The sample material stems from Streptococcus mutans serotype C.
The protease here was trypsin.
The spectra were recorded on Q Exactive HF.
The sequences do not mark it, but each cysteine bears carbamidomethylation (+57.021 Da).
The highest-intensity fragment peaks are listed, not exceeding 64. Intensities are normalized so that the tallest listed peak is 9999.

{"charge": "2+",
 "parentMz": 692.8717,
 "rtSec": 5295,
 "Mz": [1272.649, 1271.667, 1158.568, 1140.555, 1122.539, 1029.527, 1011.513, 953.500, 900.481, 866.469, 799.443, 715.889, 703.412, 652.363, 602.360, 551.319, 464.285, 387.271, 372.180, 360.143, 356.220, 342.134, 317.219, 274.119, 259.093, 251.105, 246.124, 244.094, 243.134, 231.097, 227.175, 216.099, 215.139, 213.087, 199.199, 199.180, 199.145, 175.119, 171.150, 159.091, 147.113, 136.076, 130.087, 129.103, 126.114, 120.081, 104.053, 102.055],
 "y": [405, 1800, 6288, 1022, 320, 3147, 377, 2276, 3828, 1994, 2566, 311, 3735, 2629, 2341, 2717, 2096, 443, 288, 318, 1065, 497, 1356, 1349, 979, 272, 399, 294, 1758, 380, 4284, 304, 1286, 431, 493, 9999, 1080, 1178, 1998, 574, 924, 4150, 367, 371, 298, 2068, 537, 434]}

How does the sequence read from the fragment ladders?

Charge 2+ and m/z 692.8717 put the neutral mass of the precursor at 1383.729 Da.

For the y series, read from the C-terminus and start from water plus a proton (19.018):
y1 147.113: +128.095 = K
y3 317.219: +170.106 = a gap that could be A + V, or G + L/I
y4 464.285: +147.066 = F
y5 551.319: +87.034 = S
y6 652.363: +101.044 = T
y7 799.443: +147.080 = F
y8 900.481: +101.038 = T
y9 1029.527: +129.046 = E
y10 1158.568: +129.041 = E
y11 1271.667: +113.099 = L/I
From the last y ion to the intact peptide (MH+): 113.07 = L/I

b-ion series, N-terminus onward, starting at 1.007 (a proton):
b2 227.175: +226.168 = a gap consistent with L/I + L/I
b3 356.220: +129.045 = E

From these steps alone: LLEETFTSF(170.106 Da)K. Leu and Ile weigh the same, so both are written L.

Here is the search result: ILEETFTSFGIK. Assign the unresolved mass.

GI weighs 170.106, for the gap of 170.106.
The peptide's calculated mass is 1383.729 Da.

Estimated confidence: confident
Ions assigned: Imm-E = 102.055, Imm-F = 120.081, y1-H2O = 129.103, y1-NH3 = 130.087, y1 = 147.113, a2 = 199.180, ET-H2O internal = 213.087, LE-CO internal = 215.139, b2 = 227.175, ET internal = 231.097, LE internal = 243.134, EE internal = 259.093, y3 = 317.219, b3 = 356.220, EET internal = 360.143, LEE internal = 372.180, y4 = 464.285, y5 = 551.319, y6 = 652.363, y7 = 799.443, y8 = 900.481, y9-H2O = 1011.513, y9 = 1029.527, y10-H2O = 1140.555, y10 = 1158.568, y11 = 1271.667